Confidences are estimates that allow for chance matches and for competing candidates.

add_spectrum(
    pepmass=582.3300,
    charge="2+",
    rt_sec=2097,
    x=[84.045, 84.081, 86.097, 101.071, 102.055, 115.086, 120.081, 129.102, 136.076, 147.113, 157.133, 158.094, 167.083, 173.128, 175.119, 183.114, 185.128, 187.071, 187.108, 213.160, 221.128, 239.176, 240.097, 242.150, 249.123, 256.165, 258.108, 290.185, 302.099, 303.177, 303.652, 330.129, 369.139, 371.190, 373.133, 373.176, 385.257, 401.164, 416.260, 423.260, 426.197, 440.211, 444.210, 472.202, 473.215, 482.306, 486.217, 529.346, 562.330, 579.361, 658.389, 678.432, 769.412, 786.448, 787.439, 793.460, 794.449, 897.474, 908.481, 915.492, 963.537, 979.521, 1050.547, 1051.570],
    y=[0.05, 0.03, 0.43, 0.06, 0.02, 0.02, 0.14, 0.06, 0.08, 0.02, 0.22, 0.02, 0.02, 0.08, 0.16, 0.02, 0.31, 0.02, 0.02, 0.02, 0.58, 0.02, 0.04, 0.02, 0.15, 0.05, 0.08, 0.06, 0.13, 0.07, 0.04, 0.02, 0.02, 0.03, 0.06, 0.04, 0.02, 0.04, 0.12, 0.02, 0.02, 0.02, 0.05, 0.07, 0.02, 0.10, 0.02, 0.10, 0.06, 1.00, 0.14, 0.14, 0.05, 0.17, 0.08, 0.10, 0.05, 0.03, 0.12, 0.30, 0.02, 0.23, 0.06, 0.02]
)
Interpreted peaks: 175.119 y1, 385.257 y3, 482.306 y4, 579.361 y5, 290.185 y5²⁺, 678.432 y6, 793.460 y7, 908.481 y8, 979.521 y9, 1050.547 y10, 185.128 b2, 256.165 b3, 371.190 b4, 486.217 b5, 158.094 y1-NH3, 562.330 y5-NH3, 157.133 a2, 187.071 int AD, 258.108 int AAD, 302.099 int ADD, 330.129 int DDV, 373.133 int AADD, 401.164 int ADDV, 86.097 imm(L/I)
Top hit: IAADDVPPPLR, very high
Modified residues: none
Chemical formula: C52H86N14O16
Calculated monoisotopic mass: 1162.6346 Da
Error: +9.3 ppm
Explained intensity: 55%
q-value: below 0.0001
Measured neutral mass: 1162.645 Da

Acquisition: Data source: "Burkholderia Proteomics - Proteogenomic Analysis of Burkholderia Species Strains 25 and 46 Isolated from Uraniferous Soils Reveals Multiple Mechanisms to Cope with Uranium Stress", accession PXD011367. The sample comes from Burkholderia sp. H5.7(2011). Experimental condition: strain: SRS-46; genome: SAMN08567954; material: cells; treatment: untreated (no uranium); dose: 0 µM uranium; time: 1 day; medium: 4 M medium with 0.04% yeast extract. Enzyme used for proteolysis: trypsin. Spectra were acquired on Q Exactive.